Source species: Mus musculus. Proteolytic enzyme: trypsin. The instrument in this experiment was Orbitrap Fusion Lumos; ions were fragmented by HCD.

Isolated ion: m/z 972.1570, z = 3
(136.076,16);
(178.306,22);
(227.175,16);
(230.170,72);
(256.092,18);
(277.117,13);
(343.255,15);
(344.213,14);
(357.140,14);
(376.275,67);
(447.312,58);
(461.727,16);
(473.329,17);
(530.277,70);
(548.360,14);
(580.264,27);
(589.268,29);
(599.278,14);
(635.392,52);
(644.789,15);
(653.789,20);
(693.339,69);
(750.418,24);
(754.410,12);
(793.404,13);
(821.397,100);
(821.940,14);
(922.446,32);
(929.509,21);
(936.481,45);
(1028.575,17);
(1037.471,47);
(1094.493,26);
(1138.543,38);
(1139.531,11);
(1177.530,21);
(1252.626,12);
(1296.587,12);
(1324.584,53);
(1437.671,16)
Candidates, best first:
- [+229.1629]-NGEYQTDGTEILLLSDGEDSTAK[+229.1629] [0.99]
Mods: a TMT 6/10/11-plex tag on the N-terminus and a TMT 6/10/11-plex tag on K23
Molecular formula: C118[13C]8H202N28[15N]2O48
Intensity explained: 74%
Backbone bonds with an ion: 16 of 22
Residues the ladder does not order: G2-E3, T9-E10, S15-D16, G17-E18
Matched peaks:
821.397 b5
230.170 intact tag
530.277 b3
693.339 b4
376.275 y1
447.312 y2
1324.584 b10
635.392 y4
1037.471 b7
936.481 y7
1138.543 y9
922.446 b6
1094.493 b8
750.418 y5
1177.530 b9-18
227.175 IL internal
1437.671 b11
136.076 imm(Y)
548.360 y3
344.213 b1
793.404 a5
1296.587 a10